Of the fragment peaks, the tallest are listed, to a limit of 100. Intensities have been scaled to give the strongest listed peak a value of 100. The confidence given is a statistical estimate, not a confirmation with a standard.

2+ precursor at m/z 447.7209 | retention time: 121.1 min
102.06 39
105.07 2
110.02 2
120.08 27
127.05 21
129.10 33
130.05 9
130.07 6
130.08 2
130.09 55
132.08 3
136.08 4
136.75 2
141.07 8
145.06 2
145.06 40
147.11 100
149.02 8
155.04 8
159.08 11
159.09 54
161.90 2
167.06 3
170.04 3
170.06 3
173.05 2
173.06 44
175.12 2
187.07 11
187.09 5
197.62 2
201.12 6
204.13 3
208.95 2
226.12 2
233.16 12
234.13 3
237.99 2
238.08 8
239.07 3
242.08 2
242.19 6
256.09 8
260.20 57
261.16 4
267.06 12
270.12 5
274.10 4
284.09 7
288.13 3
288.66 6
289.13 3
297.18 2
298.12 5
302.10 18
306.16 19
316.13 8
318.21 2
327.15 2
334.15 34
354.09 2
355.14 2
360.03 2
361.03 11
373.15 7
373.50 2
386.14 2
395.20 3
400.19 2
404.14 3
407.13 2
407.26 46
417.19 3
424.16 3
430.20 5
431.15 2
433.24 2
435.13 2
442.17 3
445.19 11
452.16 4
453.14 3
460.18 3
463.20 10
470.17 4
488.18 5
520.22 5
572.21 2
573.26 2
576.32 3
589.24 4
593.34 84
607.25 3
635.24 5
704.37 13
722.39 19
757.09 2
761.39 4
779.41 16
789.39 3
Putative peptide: DGEWFIK, almost certain
Mods: none | Molecular formula: C43H59N9O12 | Precursor error: -1.2 ppm | Backbone bonds with an ion: 6 of 6 | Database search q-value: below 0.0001 | Protein: Disks large-associated protein 3 (DLGAP3, O95886) | Stretches of unproven order: none
Peak labels: E immonium at 102.06, F immonium at 120.08, y1-H2O at 129.10, y1-NH3 at 130.09, a2 at 145.06, y1 at 147.11, b2-H2O at 155.04, int(GE-CO) at 159.08, W immonium at 159.09, b2 at 173.06, int(GE) at 187.07, int(FI-CO) at 233.16, y2-H2O at 242.19, y2 at 260.20, int(FI) at 261.16, a3 at 274.10, b3-H2O at 284.09, int(EW-CO) at 288.13, y4-NH3^2 at 288.66, y4^2 at 297.18, int(EW-H2O) at 298.12, b3 at 302.10, int(WF-CO) at 306.16, int(EW) at 316.13, int(WF) at 334.15, int(GEW-H2O) at 355.14, int(GEW) at 373.15, y3 at 407.26, int(EWF-H2O) at 445.19, a4 at 460.18, int(EWF) at 463.20, b4-H2O at 470.17, b4 at 488.18, int(GEWF) at 520.22, y4-NH3 at 576.32, y4 at 593.34, a5 at 607.25, b5 at 635.24, y5-H2O at 704.37, y5 at 722.39, y6-H2O at 761.39, y6 at 779.41

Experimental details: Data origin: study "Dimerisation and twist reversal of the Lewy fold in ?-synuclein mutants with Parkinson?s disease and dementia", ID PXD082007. Sample organism: Homo sapiens. Conditions of this sample: material: brain; extract: sarkosyl-insoluble fraction; clinical group: Parkinson's disease; method: label-free LC-MS/MS, Q Exactive Plus. Protein digestion was performed with trypsin. Fragment ions were generated by HCD.